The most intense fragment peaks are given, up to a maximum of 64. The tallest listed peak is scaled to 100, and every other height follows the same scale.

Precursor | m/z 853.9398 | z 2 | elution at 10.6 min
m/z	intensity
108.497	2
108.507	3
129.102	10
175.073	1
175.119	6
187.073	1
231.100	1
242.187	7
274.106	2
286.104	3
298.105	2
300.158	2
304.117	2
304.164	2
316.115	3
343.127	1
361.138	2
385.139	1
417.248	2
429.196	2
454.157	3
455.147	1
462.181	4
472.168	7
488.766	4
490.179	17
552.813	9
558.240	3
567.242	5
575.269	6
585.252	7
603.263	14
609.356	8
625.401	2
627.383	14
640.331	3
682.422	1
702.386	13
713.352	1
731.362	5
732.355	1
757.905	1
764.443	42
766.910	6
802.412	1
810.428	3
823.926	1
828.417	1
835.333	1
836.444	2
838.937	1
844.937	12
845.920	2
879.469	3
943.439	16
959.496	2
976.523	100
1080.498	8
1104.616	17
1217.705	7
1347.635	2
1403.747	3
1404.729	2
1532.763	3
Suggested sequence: SSEGELKPDHPLIER
Conf.: secure
Modified residues: none
Calculated mass: 1705.8635 Da
Error: +0.9 ppm
Backbone bonds with an ion: 13 of 14
Precursor neutral mass: 1705.865 Da
Peaks accounted for:
| m/z | ion |
|---|---|
| 175.073 | b2 |
| 175.119 | y1 |
| 187.073 | internal EG |
| 242.187 | internal LK |
| 274.106 | internal SEG |
| 286.104 | b3-H2O |
| 298.105 | internal EGE-H2O |
| 300.158 | internal GEL |
| 304.117 | b3 |
| 304.164 | y2 |
| 316.115 | internal EGE |
| 343.127 | b4-H2O |
| 361.138 | b4 |
| 417.248 | y3 |
| 429.196 | internal EGEL |
| 462.181 | a5 |
| 472.168 | b5-H2O |
| 488.766 | y8++ |
| 490.179 | b5 |
| 552.813 | y9++ |
| 575.269 | a6 |
| 585.252 | b6-H2O |
| 603.263 | b6 |
| 609.356 | y10++ |
| 627.383 | y5 |
| 702.386 | y12++ |
| 713.352 | b7-H2O |
| 731.362 | b7 |
| 757.905 | y13-H2O++ |
| 764.443 | y6 |
| 766.910 | y13++ |
| 810.428 | y14++ |
| 828.417 | b8 |
| 844.937 | p-H2O++ |
| 879.469 | y7 |
| 943.439 | b9 |
| 959.496 | y8-NH3 |
| 976.523 | y8 |
| 1080.498 | b10 |
| 1104.616 | y9 |
| 1217.705 | y10 |
| 1532.763 | b14 |

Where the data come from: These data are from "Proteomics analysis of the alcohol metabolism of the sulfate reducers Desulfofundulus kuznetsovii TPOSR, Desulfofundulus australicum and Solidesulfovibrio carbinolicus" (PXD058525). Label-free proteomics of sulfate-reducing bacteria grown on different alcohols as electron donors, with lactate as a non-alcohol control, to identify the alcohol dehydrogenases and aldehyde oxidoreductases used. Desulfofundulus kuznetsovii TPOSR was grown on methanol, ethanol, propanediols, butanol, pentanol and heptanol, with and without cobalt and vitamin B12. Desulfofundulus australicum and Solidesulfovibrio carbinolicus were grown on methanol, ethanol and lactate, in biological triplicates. Sample conditions: organism: Desulfofundulus kuznetsovii; strain: TPOSR; material: cells; genotype: wild type; treatment: electron donor: lactate (control); dose: 20 mM; time: mid-exponential phase; setting: 55 °C. Enzymatic digestion was performed using trypsin. Note that the data were acquired on Orbitrap Exploris 480 with HCD fragmentation.